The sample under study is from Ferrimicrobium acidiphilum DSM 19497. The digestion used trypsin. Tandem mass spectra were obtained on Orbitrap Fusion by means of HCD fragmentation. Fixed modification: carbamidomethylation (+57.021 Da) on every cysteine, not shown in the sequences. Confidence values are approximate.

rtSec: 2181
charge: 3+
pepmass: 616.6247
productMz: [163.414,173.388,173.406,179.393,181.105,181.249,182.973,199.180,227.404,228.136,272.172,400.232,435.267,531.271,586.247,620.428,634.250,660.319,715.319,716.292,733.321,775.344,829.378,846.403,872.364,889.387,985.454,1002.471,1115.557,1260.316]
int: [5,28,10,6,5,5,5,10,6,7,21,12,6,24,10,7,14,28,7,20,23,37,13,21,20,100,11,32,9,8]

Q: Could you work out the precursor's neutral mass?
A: 1846.852 Da; that is (m/z − 1.00728) times 3.

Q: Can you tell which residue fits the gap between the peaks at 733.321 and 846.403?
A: The distance between the peaks is 113.082, which fits the residue mass of leucine or isoleucine (L/I), 113.084.

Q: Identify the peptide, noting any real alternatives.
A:
1. FDDNAAVLINDQ(+0.98)MQPR - 99%

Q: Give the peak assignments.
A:
  228.14 int. IN
  272.17 y2
  400.23 y3
  531.27 y4
  634.25 b6
  660.32 y5
  716.29 b7-NH3
  733.32 b7
  775.34 y6
  829.38 b8-NH3
  846.40 b8
  872.36 y7-NH3
  889.39 y7
  985.45 y8-NH3
  1002.47 y8
  1115.56 y9

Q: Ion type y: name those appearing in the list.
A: y2, y3, y4, y5, y6, y7, y8 and y9.